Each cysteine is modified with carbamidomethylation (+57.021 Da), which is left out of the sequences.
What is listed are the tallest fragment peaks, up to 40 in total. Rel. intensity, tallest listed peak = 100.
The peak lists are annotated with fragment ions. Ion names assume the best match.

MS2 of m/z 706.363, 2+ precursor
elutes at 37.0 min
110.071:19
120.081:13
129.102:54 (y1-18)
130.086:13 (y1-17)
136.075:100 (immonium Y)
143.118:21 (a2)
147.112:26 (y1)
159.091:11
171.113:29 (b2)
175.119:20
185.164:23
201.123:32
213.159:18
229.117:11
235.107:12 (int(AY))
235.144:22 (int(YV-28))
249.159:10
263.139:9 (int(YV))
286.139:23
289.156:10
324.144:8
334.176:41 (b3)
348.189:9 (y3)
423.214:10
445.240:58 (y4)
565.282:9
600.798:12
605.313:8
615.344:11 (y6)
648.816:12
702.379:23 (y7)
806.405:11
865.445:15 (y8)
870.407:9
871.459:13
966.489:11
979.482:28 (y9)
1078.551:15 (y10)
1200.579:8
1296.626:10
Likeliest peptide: VAYVNYSGLPSNK
Est. probability: 0.99
Formula: C64H98N16O20 | Theoretical neutral mass: 1410.7143 Da | Explained intensity: 61% | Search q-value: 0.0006 | Precursor neutral mass: 1410.711 Da | Residues whose order the peaks leave open: V1-A2, G8-L9, S11-N12

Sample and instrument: The peptides result from digestion with trypsin.